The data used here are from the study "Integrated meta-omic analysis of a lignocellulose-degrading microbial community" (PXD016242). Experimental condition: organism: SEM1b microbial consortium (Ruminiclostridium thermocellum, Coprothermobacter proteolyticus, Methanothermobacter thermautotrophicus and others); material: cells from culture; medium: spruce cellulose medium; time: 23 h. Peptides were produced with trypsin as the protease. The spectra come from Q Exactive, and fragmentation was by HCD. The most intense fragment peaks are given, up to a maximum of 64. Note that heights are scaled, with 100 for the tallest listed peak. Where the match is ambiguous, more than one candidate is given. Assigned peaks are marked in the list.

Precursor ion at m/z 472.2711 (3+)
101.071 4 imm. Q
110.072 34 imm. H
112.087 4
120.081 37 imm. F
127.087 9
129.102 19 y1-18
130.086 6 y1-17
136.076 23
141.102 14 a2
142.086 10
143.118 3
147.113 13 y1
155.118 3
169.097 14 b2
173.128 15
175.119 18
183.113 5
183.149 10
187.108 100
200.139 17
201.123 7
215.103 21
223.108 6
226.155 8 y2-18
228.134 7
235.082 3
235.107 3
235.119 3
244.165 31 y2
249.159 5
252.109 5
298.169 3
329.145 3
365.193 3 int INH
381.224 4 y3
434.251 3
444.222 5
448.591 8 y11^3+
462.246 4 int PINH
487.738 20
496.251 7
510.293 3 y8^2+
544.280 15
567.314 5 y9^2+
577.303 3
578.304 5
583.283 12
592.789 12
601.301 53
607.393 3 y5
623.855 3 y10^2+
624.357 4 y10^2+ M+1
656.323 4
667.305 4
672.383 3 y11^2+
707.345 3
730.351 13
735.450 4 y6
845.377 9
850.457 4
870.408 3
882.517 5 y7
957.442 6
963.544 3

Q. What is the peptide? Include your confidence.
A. APINHFQLIHPK
Probability correct: 0.99